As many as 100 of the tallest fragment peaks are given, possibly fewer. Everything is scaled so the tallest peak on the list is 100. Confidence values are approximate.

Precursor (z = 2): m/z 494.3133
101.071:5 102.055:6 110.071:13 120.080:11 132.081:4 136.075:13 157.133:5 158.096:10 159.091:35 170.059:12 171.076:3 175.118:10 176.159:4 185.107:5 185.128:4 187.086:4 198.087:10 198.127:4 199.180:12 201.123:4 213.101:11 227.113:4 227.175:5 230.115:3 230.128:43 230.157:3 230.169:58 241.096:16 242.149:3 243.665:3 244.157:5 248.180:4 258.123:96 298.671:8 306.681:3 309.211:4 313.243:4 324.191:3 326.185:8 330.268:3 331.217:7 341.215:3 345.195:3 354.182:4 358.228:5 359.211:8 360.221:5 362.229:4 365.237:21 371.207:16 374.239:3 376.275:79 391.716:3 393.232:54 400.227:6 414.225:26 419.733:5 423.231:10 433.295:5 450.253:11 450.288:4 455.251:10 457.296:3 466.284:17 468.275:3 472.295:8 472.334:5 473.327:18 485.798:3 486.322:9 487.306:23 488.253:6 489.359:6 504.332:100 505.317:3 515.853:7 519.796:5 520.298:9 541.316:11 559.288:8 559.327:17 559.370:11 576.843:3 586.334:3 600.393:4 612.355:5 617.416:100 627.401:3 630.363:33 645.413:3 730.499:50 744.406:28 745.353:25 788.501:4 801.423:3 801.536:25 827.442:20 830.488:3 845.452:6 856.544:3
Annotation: 157.133 -> int(AL-CO); 159.091 -> Imm-W; 185.128 -> int(AL); 199.180 -> int(LI-CO); 227.175 -> int(LI); 230.128 -> a2; 230.169 -> intact tag; 242.149 -> int(IAG); 258.123 -> b2; 309.211 -> y4++; 371.207 -> b3; 376.275 -> y1; 433.295 -> y2; 466.284 -> b4-H2O; 485.798 -> prec-NH3++; 486.322 -> y3-H2O; 487.306 -> y3-NH3; 504.332 -> y3; 600.393 -> y4-NH3; 617.416 -> y4; 730.499 -> y5; 801.536 -> y6
Call: WALIAGK[+229.1629] (prob. 0.50); WAILAGK[+229.1629] (prob. 0.50)

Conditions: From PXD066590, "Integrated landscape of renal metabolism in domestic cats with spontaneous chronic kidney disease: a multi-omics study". Species sampled: Felis catus. Conditions of this sample: material: kidney cortex. The digesting enzyme was trypsin. Measured on Orbitrap Fusion Lumos.